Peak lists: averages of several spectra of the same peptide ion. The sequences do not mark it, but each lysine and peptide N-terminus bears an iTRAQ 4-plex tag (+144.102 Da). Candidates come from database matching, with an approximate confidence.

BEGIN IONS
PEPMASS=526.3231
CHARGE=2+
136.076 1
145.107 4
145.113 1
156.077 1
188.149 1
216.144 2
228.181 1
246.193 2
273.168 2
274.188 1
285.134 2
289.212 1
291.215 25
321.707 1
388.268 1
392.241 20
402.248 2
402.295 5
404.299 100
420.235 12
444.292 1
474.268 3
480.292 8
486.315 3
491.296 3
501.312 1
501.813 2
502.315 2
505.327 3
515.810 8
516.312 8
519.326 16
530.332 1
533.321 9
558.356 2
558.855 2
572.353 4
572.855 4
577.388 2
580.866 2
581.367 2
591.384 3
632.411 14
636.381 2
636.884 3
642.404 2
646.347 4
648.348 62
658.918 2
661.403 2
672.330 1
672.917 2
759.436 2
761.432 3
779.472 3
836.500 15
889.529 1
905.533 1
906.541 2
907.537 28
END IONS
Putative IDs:
- AGFLDLK	high, 99%
Chemical formula: C44[13C]6H82N10[15N]2O12; Bonds covered: 6 of 6
Peak identities: cleaved tag at 145.11 | a1 at 188.15 | b1 at 216.14 | b2 at 273.17 | y1-NH3 at 274.19 | y1 at 291.22 | a3 at 392.24 | y2 at 404.30 | b3 at 420.24 | y3-H2O at 501.31 | a4 at 505.33 | y3 at 519.33 | b4 at 533.32 | y4 at 632.41 | b5 at 648.35 | b6 at 761.43 | y5 at 779.47 | y6 at 836.50

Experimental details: The sample material stems from Plasmodium falciparum. Frag. method: HCD.